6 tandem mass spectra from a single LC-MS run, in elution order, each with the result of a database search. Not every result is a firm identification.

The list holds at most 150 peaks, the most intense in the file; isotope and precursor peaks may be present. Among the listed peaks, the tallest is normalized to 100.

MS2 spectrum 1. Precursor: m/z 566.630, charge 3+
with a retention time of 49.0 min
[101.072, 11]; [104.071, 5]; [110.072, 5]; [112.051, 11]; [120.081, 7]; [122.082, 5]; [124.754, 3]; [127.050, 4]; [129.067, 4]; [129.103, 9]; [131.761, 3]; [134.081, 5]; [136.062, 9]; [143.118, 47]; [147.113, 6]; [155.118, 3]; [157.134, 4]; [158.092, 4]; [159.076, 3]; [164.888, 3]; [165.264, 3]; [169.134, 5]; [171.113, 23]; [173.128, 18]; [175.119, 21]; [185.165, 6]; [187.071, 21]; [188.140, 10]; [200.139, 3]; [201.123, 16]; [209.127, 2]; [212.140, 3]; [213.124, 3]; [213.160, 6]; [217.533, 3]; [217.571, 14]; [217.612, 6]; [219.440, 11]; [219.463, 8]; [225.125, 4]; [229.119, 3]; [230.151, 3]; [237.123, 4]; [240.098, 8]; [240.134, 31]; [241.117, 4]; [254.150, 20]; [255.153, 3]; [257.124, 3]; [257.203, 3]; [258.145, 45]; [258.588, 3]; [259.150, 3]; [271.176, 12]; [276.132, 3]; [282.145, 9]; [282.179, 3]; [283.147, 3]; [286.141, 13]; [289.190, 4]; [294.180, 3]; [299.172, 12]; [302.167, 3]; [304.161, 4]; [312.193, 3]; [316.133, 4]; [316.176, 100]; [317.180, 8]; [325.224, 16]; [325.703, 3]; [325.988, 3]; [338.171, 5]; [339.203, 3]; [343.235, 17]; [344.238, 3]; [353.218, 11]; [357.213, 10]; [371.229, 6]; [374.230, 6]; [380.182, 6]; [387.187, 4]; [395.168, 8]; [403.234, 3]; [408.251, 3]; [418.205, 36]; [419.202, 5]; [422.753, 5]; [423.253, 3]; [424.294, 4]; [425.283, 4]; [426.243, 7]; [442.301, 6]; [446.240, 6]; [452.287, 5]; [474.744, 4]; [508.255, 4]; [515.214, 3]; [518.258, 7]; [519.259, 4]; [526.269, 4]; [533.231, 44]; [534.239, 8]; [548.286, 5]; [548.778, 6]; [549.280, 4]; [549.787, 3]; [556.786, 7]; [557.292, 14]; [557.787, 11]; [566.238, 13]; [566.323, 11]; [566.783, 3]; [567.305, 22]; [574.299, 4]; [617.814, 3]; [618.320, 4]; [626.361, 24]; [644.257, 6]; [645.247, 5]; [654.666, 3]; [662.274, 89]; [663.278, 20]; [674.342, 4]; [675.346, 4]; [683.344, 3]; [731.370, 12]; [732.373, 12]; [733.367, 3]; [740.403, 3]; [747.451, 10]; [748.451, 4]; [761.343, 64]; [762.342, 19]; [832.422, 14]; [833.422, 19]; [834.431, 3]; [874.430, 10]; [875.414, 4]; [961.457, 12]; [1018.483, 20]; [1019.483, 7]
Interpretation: [Carbamidomethyl]-LQFQQQQNSIHAAK
Confidence in the match: 60%
Peak identities:
- 101.07: imm(Q)
- 110.07: imm(H)
- 120.08: imm(F)
- 129.10: y1-H2O
- 143.12: a1
- 147.11: y1
- 171.11: b1
- 200.14: y2-H2O
- 201.12: y2-NH3
- 271.18: a2
- 282.15: b2-NH3
- 283.15: b2-NH3 iso1
- 289.19: y3
- 299.17: b2
- 426.24: y4
- 446.24: b3
- 574.30: b4
- 617.81: y11-H2O²⁺
- 618.32: y11-H2O²⁺ iso1
- 626.36: y6
- 740.40: y7

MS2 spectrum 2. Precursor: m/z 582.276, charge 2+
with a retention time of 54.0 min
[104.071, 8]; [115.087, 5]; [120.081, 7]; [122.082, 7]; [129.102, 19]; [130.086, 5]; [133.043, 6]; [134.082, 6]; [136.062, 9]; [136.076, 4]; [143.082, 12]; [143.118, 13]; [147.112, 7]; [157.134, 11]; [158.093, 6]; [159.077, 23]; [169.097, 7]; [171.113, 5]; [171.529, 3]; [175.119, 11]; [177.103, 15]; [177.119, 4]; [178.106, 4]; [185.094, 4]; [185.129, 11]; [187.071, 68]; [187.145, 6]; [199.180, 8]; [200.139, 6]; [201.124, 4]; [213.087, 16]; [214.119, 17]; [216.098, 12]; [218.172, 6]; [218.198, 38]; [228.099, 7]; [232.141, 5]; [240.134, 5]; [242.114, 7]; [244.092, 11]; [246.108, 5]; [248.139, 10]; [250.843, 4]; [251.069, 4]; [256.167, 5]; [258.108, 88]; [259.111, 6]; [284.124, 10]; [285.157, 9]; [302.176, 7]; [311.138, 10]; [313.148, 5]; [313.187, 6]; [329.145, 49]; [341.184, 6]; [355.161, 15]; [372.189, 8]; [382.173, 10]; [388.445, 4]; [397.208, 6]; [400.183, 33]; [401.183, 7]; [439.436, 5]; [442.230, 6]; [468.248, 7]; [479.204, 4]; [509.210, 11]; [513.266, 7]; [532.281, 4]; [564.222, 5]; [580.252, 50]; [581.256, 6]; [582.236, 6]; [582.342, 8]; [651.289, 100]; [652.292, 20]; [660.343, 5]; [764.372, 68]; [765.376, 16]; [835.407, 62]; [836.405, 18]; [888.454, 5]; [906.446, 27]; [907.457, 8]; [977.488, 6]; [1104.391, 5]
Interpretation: DAAAALAAM[Dioxidation]NGR
Confidence in the match: 90%
Molecular formula: C45H78N16O18S
Taxon: Homo sapiens
Peak identities:
- 115.09: int. AA-CO
- 143.08: int. AA
- 157.13: int. AL-CO
- 158.09: y1-NH3
- 159.08: a2
- 175.12: y1
- 185.13: int. AL
- 187.07: b2
- 214.12: int. AAA
- 232.14: y2
- 256.17: int. AAL
- 258.11: b3
- 259.11: b3 iso1
- 285.16: int. AAAA
- 311.14: b4-H2O
- 329.15: b4
- 372.19: a5
- 382.17: b5-H2O
- 400.18: b5
- 401.18: b5 iso1
- 509.21: y4
- 513.27: b6
- 580.25: y5
- 581.26: y5 iso1
- 651.29: y6
- 652.29: y6 iso1
- 764.37: y7
- 765.38: y7 iso1
- 835.41: y8
- 836.41: y8 iso1
- 906.45: y9
- 907.46: y9 iso1
- 977.49: y10

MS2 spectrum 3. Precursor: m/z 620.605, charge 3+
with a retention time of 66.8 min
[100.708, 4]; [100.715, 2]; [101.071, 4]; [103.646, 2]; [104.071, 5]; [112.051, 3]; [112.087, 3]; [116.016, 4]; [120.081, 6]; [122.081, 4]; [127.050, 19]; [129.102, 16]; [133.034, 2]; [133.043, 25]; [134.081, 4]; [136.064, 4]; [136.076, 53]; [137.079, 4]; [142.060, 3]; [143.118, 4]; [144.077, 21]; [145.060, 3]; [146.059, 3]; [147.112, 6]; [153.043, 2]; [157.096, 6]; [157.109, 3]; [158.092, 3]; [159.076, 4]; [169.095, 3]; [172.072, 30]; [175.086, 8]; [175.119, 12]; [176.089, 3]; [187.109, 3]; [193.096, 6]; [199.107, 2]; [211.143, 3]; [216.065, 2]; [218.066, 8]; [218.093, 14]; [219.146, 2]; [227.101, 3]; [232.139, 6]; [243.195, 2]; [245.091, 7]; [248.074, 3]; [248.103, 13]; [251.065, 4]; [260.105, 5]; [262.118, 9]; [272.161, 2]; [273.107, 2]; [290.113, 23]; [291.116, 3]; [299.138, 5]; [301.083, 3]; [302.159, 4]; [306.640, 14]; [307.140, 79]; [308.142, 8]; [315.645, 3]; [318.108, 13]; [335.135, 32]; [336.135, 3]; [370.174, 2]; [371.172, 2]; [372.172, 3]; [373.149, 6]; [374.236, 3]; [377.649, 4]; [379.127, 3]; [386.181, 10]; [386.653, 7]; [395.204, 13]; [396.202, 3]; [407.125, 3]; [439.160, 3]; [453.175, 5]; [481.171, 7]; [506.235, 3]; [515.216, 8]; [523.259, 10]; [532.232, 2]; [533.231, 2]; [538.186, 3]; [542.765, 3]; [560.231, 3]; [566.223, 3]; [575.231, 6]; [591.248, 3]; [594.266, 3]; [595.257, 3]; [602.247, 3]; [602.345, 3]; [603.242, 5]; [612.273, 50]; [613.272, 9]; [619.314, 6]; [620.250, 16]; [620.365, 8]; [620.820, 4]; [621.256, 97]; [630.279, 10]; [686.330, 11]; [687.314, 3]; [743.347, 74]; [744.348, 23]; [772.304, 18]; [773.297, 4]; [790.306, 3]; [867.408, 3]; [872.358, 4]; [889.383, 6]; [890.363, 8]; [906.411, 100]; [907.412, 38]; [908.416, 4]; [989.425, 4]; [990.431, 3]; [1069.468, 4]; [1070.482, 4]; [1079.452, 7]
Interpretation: no reliable match

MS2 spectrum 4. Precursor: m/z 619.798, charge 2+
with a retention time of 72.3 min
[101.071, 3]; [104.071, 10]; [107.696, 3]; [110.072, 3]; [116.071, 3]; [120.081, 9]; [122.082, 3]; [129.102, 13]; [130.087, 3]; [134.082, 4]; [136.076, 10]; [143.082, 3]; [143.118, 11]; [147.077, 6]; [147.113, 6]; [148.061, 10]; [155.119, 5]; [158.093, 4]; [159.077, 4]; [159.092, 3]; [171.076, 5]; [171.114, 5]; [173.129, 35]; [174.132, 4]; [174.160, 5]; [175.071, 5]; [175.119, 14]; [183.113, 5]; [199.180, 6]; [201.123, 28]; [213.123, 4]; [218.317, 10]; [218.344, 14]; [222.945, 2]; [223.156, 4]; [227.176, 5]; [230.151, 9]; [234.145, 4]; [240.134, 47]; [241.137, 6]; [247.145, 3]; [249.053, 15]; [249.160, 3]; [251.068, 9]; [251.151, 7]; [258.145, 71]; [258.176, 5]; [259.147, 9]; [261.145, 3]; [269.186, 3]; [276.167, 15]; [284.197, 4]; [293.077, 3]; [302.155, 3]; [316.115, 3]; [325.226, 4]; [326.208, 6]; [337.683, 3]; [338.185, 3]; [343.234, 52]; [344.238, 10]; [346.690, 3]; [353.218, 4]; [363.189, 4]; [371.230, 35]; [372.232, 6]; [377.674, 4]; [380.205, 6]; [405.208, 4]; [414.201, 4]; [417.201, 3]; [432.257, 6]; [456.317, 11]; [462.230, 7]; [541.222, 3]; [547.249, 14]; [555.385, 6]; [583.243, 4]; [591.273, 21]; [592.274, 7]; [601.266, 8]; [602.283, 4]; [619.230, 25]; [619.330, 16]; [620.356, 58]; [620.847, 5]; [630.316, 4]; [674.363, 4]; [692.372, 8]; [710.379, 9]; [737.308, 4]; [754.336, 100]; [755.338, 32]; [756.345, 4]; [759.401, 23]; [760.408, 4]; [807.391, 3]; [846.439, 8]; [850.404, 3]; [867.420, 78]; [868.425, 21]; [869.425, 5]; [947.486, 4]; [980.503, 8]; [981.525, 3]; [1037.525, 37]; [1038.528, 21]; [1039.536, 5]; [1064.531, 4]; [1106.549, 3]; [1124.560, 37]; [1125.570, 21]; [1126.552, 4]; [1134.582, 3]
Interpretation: KEKEM[Oxidation]NGETR via the M+1 peak
Confidence in the match: 98%
Molecular formula: C48H84N16O20S
Taxon: Homo sapiens
Peak identities:
- 158.09: y1-NH3
- 175.12: y1
- 230.15: a2
- 240.13: b2-H2O
- 241.14: b2-H2O iso1
- 258.15: b2
- 259.15: b2 iso1
- 276.17: y2
- 405.21: y3
- 462.23: y4

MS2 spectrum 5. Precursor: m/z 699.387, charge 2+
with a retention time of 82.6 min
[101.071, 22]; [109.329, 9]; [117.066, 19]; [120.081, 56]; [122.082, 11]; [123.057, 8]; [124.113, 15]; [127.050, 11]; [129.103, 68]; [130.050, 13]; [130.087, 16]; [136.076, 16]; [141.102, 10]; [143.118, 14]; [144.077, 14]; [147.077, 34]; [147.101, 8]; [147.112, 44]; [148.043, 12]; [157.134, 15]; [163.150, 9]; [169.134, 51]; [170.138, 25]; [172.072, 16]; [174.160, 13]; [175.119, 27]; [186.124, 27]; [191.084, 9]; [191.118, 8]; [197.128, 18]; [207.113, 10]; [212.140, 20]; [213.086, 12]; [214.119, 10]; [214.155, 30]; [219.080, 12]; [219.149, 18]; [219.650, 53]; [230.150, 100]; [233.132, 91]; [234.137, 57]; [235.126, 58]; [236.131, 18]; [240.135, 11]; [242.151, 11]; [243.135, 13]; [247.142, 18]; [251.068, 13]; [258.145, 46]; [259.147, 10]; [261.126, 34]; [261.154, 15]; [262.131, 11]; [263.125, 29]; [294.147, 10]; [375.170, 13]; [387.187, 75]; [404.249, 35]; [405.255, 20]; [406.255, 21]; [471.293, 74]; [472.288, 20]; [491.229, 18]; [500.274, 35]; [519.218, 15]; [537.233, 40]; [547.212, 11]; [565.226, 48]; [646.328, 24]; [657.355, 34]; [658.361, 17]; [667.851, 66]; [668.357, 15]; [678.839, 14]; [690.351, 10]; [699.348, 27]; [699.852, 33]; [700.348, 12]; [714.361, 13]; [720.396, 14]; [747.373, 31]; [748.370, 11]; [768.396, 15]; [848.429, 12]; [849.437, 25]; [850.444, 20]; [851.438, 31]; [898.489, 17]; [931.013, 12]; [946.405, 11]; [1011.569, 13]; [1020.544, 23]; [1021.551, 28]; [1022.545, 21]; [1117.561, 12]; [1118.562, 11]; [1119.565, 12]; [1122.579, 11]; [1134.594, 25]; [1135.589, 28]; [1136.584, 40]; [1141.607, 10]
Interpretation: [Carbamidomethyl]-SLELIQGEPLNK
Confidence in the match: 75%
Peak identities:
- 101.07: imm(Q)
- 117.07: a1
- 129.10: y1-H2O
- 130.09: y1-NH3
- 147.11: y1
- 230.15: a2
- 240.14: b2-H2O
- 258.15: b2
- 259.15: b2 iso1
- 261.15: y2
- 387.19: b3
- 471.29: y4
- 500.27: b4
- 657.36: y6
- 658.36: y6 iso1
- 768.40: y7-NH3
- 898.49: y8
- 1011.57: y9

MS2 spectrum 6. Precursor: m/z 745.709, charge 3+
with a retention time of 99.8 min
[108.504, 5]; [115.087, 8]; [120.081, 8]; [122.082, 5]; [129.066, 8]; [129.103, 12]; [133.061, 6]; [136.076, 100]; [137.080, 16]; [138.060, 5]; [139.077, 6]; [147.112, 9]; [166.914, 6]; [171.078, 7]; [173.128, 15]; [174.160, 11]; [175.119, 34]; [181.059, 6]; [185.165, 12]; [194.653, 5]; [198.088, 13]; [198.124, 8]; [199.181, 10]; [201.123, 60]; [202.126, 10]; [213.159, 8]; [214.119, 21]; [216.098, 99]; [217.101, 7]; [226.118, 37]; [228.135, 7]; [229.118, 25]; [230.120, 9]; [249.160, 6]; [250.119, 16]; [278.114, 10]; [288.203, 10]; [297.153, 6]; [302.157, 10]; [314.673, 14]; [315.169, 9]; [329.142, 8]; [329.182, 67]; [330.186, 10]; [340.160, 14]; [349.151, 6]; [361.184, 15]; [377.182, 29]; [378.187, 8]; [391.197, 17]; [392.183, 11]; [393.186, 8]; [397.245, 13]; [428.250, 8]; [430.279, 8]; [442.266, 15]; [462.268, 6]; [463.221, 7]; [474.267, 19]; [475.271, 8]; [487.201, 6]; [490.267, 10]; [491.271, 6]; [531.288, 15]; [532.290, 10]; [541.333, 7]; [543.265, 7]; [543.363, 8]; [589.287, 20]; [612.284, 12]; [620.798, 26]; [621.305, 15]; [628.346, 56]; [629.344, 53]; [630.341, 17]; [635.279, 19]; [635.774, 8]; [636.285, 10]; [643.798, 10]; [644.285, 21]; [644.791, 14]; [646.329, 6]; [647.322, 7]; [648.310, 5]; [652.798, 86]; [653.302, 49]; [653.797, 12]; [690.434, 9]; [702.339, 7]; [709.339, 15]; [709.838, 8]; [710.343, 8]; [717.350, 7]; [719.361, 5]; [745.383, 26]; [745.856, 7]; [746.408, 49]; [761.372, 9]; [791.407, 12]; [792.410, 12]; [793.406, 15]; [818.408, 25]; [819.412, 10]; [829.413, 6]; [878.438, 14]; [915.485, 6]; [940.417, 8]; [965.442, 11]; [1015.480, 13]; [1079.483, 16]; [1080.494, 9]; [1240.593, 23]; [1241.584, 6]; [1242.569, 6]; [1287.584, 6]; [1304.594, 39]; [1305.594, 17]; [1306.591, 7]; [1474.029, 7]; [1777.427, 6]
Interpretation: TNLIVNYLPQNM[Oxidation]TQDE[Carbamidomethyl]LR
Confidence in the match: 75%
Peak identities:
- 136.08: imm(Y)
- 137.08: imm(Y) iso1
- 175.12: y1
- 185.17: int. IV-CO
- 198.09: b2-H2O
- 198.12: int. PQ-CO
- 213.16: int. IV
- 214.12: int. VN
- 216.10: b2
- 217.10: b2 iso1
- 226.12: int. PQ
- 228.14: int. NL
- 250.12: int. NY-CO
- 278.11: int. NY
- 288.20: y2
- 329.18: b3
- 330.19: b3 iso1
- 340.16: int. PQN
- 377.18: int. VNY
- 378.19: int. VNY iso1
- 391.20: int. NYL
- 442.27: b4
- 474.27: y3
- 475.27: y3 iso1
- 490.27: int. IVNY
- 491.27: int. IVNY iso1
- 541.33: b5
- 589.29: y4
- 620.80: y10-CH4SO²⁺
- 621.31: y10-CH4SO²⁺ iso1
- 643.80: y10-H2O²⁺
- 644.29: y10-NH3²⁺
- 644.79: y10-NH3²⁺ iso1
- 652.80: y10²⁺
- 653.30: y10²⁺ iso1
- 653.80: y10²⁺ iso2
- 709.34: y11²⁺
- 709.84: y11²⁺ iso1
- 710.34: y11²⁺ iso2
- 717.35: y5
- 818.41: y6
- 819.41: y6 iso1
- 965.44: y7
- 1015.48: y8-CH4SO
- 1079.48: y8
- 1080.49: y8 iso1
- 1240.59: y10-CH4SO
- 1287.58: y10-NH3
- 1304.59: y10
- 1305.59: y10 iso1
- 1306.59: y10 iso2

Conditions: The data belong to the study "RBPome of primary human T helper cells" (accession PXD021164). The sample derives from Homo sapiens. Experimental condition: material: induced regulatory CD4+ T cells; treatment: UV crosslinking; extract: oligo-dT RNA interactome capture eluate, RNase treated. The proteins underwent trypsin digestion. For these measurements the instrument was Q Exactive HF and fragmentation was done by HCD.